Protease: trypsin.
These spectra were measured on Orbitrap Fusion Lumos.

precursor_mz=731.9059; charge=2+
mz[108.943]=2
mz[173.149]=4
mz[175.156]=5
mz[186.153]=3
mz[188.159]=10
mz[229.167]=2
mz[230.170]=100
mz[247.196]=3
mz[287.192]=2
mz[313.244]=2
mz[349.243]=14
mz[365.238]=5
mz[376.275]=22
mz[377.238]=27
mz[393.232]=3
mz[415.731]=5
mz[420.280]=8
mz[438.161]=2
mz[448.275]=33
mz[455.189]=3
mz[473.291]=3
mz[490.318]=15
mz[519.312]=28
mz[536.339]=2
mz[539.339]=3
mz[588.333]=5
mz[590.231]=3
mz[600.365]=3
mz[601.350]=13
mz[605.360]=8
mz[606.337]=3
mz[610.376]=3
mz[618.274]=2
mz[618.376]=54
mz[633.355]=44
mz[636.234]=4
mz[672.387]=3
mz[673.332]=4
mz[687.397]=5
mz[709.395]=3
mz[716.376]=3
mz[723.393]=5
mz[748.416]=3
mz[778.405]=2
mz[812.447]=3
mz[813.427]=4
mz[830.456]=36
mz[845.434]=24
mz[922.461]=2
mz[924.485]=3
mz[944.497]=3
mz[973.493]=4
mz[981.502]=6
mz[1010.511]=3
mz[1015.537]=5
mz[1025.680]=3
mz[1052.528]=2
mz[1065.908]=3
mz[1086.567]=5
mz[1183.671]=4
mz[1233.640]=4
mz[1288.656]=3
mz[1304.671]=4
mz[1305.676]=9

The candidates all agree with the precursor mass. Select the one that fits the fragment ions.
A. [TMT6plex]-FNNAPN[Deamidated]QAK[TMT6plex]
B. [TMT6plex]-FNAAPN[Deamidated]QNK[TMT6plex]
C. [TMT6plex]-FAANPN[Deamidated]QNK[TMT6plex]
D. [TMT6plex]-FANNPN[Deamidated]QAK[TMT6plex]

C, sequence [TMT6plex]-FAANPN[Deamidated]QNK[TMT6plex].

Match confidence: high, 99%
Labelled peaks: 230.170 tag ion; 349.243 a1+; 376.275 y1+; 377.238 b1+; 415.731 y5++; 420.280 a2+; 448.275 b2+; 455.189 int. NPN[Deamidated]Q; 473.291 y2-NH3+; 490.318 y2+; 519.312 b3+; 600.365 y3-H2O+; 601.350 y3-NH3+; 605.360 a4+; 618.376 y3+; 633.355 b4+; 716.376 y4-NH3+; 723.393 p-NH3++; 813.427 y5-NH3+; 830.456 y5+; 845.434 b6+; 944.497 y6+; 973.493 b7+; 1015.537 y7+; 1086.567 y8+